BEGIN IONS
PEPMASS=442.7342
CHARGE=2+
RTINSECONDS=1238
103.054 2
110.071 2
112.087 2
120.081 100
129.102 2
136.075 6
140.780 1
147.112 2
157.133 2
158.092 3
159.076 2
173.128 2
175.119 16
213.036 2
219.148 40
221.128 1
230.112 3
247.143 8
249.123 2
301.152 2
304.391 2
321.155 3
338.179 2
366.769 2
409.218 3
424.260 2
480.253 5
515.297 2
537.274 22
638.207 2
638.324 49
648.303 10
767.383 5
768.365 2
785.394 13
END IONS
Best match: VFTGAAYR
Reliability: 0.99
Elemental formula: C41H61N11O11 | From protein: Uncharacterized protein (PCOR1329_LOCUS33471, A0ABN9SXM0) | Residues: 189-196 | Measured neutral mass: 883.454 Da | Order taken from the database: none
Fragment annotation: imm(F) 120.081, y6 638.324, a2 219.148, y5 537.274, y1 175.119, y7 785.394, b2 247.143, imm(Y) 136.075, y4 480.253, y7-H2O 767.383, int TGA 230.112, y2-NH3 321.155, y3 409.218, y1-NH3 158.092, int TG 159.076, y2 338.179, int TGAA 301.152, y7-NH3 768.365, int FT 249.123, imm(R-NH3) 112.087, int FT-CO 221.128

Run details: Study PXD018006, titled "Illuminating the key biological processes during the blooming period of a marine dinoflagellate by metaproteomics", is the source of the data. The biological material was derived from Prorocentrum donghaiense. Sample conditions: material: cells (field phytoplankton); setting: coastal sea, dinoflagellate bloom area; extract: tryptic peptides, high-pH reversed-phase fraction. Protein digestion was performed with trypsin. These are HCD spectra acquired on Q Exactive HF.